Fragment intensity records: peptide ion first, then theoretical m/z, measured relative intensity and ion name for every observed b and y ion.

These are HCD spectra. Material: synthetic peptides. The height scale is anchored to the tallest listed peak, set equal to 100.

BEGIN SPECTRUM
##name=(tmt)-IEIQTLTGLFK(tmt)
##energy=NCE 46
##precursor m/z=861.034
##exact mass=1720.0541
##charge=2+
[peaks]
• 343.2543 <47> <b1>
• 376.2757 <29> <y1>
• 472.2969 <100> <b2>
• 523.3442 <20> <y2>
• 585.3809 <23> <b3>
• 636.4282 <4> <y3>
• 693.4497 <9> <y4>
• 713.4395 <24> <b4>
• 794.4974 <6> <y5>
• 814.4872 <11> <b5>
• 907.5814 <2> <y6>
• 927.5712 <3> <b6>
• 1008.6291 <1> <y7>
• 1028.6189 <1> <b7>
• 1085.6404 <2> <b8>
END SPECTRUM

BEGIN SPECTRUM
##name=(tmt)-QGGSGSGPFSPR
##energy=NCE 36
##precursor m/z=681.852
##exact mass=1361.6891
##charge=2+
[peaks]
• 175.1190 <12> <y1>
• 272.1717 <22> <y2>
• 358.2288 <36> <b1>
• 359.2037 <5> <y3>
• 415.2502 <9> <b2>
• 472.2717 <9> <b3>
• 559.3038 <9> <b4>
• 603.3250 <10> <y5>
• 616.3252 <10> <b5>
• 660.3464 <11> <y6>
• 703.3572 <27> <b6>
• 747.3784 <5> <y7>
• 760.3787 <84> <b7>
• 804.3999 <12> <y8>
• 857.4315 <3> <b8>
• 891.4319 <9> <y9>
• 948.4534 <17> <y10>
• 1004.4999 <33> <b9>
• 1005.4749 <100> <y11>
• 1091.5319 <40> <b10>
END SPECTRUM

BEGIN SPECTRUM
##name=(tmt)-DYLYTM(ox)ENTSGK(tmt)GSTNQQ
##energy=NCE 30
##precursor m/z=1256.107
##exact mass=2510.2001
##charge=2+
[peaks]
• 275.1350 <5> <y2>
• 345.1971 <80> <b1>
• 389.1779 <5> <y3>
• 490.2256 <3> <y4>
• 508.2605 <57> <b2>
• 577.2576 <2> <y5>
• 621.3445 <100> <b3>
• 634.2791 <12> <y6>
• 784.4079 <83> <b4>
• 885.4556 <43> <b5>
• 939.4714 <35> <b12^2>
• 967.9821 <12> <b13^2>
• 991.5370 <10> <y7>
• 1002.4807 <3> <y16^2>
• 1011.4982 <16> <b14^2>
• 1032.4910 <10> <b6>
• 1048.5585 <34> <y8>
• 1062.0220 <19> <b15^2>
• 1084.0123 <3> <y17^2>
• 1119.0435 <34> <b16^2>
• 1135.5905 <32> <y9>
• 1161.5336 <23> <b7>
• 1183.0728 <73> <b17^2>
• 1236.6382 <23> <y10>
• 1275.5764 <10> <b8>
• 1350.6810 <28> <y11>
• 1376.6241 <7> <b9>
• 1463.6561 <5> <b10>
• 1479.7236 <14> <y12>
• 1520.6776 <2> <b11>
• 1626.7590 <7> <y13>
• 1727.8068 <12> <y14>
• 1877.9355 <2> <b12>
• 1890.8701 <8> <y15>
END SPECTRUM

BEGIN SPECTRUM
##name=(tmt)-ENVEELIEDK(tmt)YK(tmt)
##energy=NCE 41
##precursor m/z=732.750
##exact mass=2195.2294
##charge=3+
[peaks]
• 359.2128 <61> <b1>
• 376.2757 <72> <y1>
• 448.8021 <83> <y3^2>
• 473.2557 <78> <b2>
• 506.3156 <27> <y4^2>
• 539.3391 <50> <y2>
• 570.8369 <12> <y5^2>
• 572.3242 <46> <b3>
• 627.3789 <12> <y6^2>
• 683.9210 <11> <y7^2>
• 701.3668 <69> <b4>
• 748.4423 <9> <y8^2>
• 812.9636 <11> <y9^2>
• 830.4093 <100> <b5>
• 862.4977 <5> <y10^2>
• 896.5970 <24> <y3>
• 910.9877 <7> <b11^2>
• 919.5192 <8> <y11^2>
• 943.4934 <60> <b6>
• 1056.5775 <19> <b7>
• 1140.6665 <18> <y5>
• 1185.6200 <14> <b8>
• 1253.7506 <13> <y6>
• 1300.6470 <28> <b9>
• 1366.8346 <6> <y7>
• 1495.8772 <4> <y8>
• 1624.9198 <3> <y9>
END SPECTRUM

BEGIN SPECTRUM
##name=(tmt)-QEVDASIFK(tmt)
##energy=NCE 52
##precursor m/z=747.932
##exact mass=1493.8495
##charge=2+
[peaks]
• 358.2288 <100> <b1>
• 376.2757 <28> <y1>
• 487.2714 <65> <b2>
• 523.3442 <15> <y2>
• 586.3398 <11> <b3>
• 636.4282 <1> <y3>
• 701.3668 <52> <b4>
• 723.4603 <1> <y4>
• 772.4039 <10> <b5>
• 859.4359 <4> <b6>
END SPECTRUM

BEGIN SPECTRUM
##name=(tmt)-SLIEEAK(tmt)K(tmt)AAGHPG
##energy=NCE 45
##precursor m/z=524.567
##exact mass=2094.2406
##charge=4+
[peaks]
• 173.0921 <100> <y2>
• 310.1510 <1> <y3>
• 317.2022 <12> <b1>
• 430.2863 <16> <b2>
• 529.6743 <4> <b8^3>
• 543.3704 <8> <b3>
• 553.3534 <9> <b9^3>
• 577.0324 <11> <b10^3>
• 596.0396 <13> <b11^3>
• 612.3849 <3> <y8^2>
• 615.3789 <3> <b7^2>
• 641.7259 <1> <b12^3>
• 672.4130 <7> <b4>
• 794.0079 <1> <b8^2>
• 801.4556 <6> <b5>
• 829.5264 <2> <b9^2>
• 833.4880 <2> <y12^2>
• 872.4927 <2> <b6>
• 893.5557 <2> <b11^2>
END SPECTRUM

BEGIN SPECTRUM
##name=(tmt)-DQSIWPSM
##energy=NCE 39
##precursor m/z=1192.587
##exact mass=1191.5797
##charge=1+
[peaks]
• 237.0903 <3> <y2>
• 334.1431 <5> <y3>
• 345.1971 <38> <b1>
• 473.2557 <44> <b2>
• 560.2878 <100> <b3>
• 673.3718 <22> <b4>
• 859.4511 <2> <b5>
END SPECTRUM

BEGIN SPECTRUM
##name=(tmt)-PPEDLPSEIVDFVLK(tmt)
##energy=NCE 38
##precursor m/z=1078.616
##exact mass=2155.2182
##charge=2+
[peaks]
• 327.2230 <4> <b1>
• 376.2757 <59> <y1>
• 489.3598 <32> <y2>
• 553.3184 <11> <b3>
• 588.4282 <12> <y3>
• 596.3630 <3> <y8^2>
• 668.3453 <100> <b4>
• 735.4966 <28> <y4>
• 781.4293 <28> <b5>
• 850.5236 <10> <y5>
• 878.4821 <3> <b6>
• 915.5085 <3> <y14^2>
• 949.5920 <5> <y6>
• 965.5141 <2> <b7>
• 1062.6760 <4> <y7>
• 1094.5568 <13> <b8>
• 1191.7186 <2> <y8>
• 1207.6407 <5> <b9>
• 1306.7092 <2> <b10>
• 1375.8035 <7> <y10>
• 1421.7361 <7> <b11>
• 1488.8875 <4> <y11>
• 1568.8046 <2> <b12>
• 1667.8729 <2> <b13>
END SPECTRUM

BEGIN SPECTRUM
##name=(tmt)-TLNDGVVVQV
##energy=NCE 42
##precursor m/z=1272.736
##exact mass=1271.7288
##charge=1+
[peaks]
• 331.2179 <76> <b1>
• 444.3019 <29> <b2>
• 558.3448 <21> <b3>
• 600.3715 <6> <y6>
• 673.3718 <100> <b4>
• 730.3933 <93> <b5>
• 829.4617 <33> <b6>
• 928.5301 <5> <b7>
END SPECTRUM

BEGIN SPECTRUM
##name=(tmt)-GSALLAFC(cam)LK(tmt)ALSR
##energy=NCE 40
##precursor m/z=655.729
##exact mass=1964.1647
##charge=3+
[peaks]
• 175.1190 <95> <y1>
• 262.1510 <14> <y2>
• 287.1917 <14> <b1>
• 374.2237 <17> <b2>
• 375.2350 <8> <y3>
• 445.2608 <57> <b3>
• 446.2722 <20> <y4>
• 458.8107 <9> <y6^2>
• 538.8260 <9> <y7^2>
• 558.3448 <100> <b4>
• 612.3602 <11> <y8^2>
• 647.8788 <11> <y9^2>
• 671.4290 <66> <b5>
• 704.4208 <14> <y10^2>
• 742.4661 <72> <b6>
• 760.4572 <28> <b10^2>
• 760.9628 <20> <y11^2>
• 795.9757 <8> <b11^2>
• 796.4814 <27> <y12^2>
• 803.5300 <12> <y5>
• 889.5345 <23> <b7>
• 896.0338 <26> <b13^2>
• 916.6141 <9> <y6>
• 1049.5651 <17> <b8>
• 1076.6448 <24> <y7>
• 1162.6492 <8> <b9>
• 1223.7131 <22> <y8>
• 1294.7502 <36> <y9>
• 1407.8344 <22> <y10>
• 1520.9185 <6> <y11>
END SPECTRUM

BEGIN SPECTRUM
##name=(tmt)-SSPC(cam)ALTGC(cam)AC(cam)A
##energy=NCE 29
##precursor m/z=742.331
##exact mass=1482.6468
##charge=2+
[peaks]
• 250.0856 <89> <y2>
• 321.1227 <26> <y3>
• 404.2343 <15> <b2>
• 481.1534 <10> <y4>
• 538.1748 <14> <y5>
• 639.2225 <23> <y6>
• 661.3177 <22> <b4>
• 732.3548 <64> <b5>
• 845.4388 <100> <b6>
• 946.4865 <69> <b7>
• 1003.5080 <28> <b8>
• 1163.5387 <38> <b9>
• 1234.5758 <46> <b10>
END SPECTRUM

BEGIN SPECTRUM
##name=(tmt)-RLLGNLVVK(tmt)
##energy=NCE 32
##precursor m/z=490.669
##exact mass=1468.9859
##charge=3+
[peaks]
• 193.6393 <4> <b1^2>
• 238.1757 <3> <y2^2>
• 250.1813 <2> <b2^2>
• 287.7099 <2> <y3^2>
• 306.7234 <2> <b3^2>
• 335.2341 <3> <b4^2>
• 344.2520 <2> <y4^2>
• 376.2757 <49> <y1>
• 386.2713 <2> <b1>
• 392.2556 <36> <b5^2>
• 448.7976 <58> <b6^2>
• 475.3441 <100> <y2>
• 498.3318 <57> <b7^2>
• 547.8660 <11> <b8^2>
• 574.4125 <27> <y3>
• 669.4609 <1> <b4>
• 687.4966 <4> <y4>
• 783.5038 <6> <b5>
• 896.5879 <6> <b6>
• 995.6563 <4> <b7>
END SPECTRUM

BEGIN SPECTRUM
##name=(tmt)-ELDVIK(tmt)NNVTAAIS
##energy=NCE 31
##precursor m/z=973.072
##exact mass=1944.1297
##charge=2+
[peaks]
• 219.1339 <1> <y2>
• 359.2128 <8> <b1>
• 472.2969 <4> <b2>
• 587.3238 <17> <b3>
• 635.8922 <4> <b7^2>
• 686.3922 <5> <b4>
• 692.9136 <15> <b8^2>
• 742.4479 <29> <b9^2>
• 792.9717 <31> <b10^2>
• 799.4763 <5> <b5>
• 828.4902 <48> <b11^2>
• 864.0088 <100> <b12^2>
• 920.5508 <48> <b13^2>
• 1146.6680 <2> <y9>
• 1156.7341 <1> <b6>
• 1259.7521 <1> <y10>
• 1358.8204 <2> <y11>
END SPECTRUM

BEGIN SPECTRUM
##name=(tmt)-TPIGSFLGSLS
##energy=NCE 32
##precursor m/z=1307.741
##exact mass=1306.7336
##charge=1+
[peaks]
• 331.2179 <91> <b1>
• 428.2707 <2> <b2>
• 476.2715 <3> <y5>
• 541.3547 <55> <b3>
• 598.3762 <34> <b4>
• 623.3399 <3> <y6>
• 685.4082 <59> <b5>
• 767.3934 <2> <y8>
• 832.4766 <100> <b6>
• 945.5607 <91> <b7>
• 977.5302 <62> <y10>
• 1002.5822 <54> <b8>
• 1089.6141 <84> <b9>
• 1202.6982 <46> <b10>
END SPECTRUM